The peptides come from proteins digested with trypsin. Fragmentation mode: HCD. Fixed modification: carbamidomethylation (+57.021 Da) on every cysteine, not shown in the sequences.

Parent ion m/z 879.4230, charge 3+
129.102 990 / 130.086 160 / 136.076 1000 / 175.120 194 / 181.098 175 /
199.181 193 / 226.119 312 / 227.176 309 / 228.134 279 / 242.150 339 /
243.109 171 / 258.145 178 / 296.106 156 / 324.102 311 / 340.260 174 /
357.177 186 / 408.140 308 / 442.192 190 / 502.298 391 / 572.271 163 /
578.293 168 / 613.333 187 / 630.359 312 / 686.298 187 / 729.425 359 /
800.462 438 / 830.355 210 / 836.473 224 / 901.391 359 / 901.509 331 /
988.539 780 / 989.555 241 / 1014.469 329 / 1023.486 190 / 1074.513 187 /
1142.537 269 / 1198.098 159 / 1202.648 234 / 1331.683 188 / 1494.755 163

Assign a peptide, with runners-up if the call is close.
YCKYAGSALQYEDVSTAVQNLQK
Probability correct: 99%

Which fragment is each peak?
502.298	y4+
630.359	y5+ +Q
729.425	y6+ +V
800.462	y7+ +A
901.509	y8+ +T
988.539	y9+ +S
1202.648	y11+ +DV
1331.683	y12+ +E
1494.755	y13+ +Y
324.102	b2+ +YC
686.298	b5+ +KYA
830.355	b7+ +GS
901.391	b8+ +A
1014.469	b9+ +L
1142.537	b10+ +Q
129.102	y1-H2O+
130.086	y1-NH3+
258.145	y2-NH3+
613.333	y5-NH3+
442.192	b8-H2O++
296.106	a2+
228.134	internal-VQ
242.150	internal-LQ
243.109	internal-QN
408.140	internal-YED
136.076	imm(Y)

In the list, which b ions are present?
b2, b5, b7, b8, b9 and b10.

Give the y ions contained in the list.
y4, y5, y6, y7, y8, y9, y11, y12 and y13.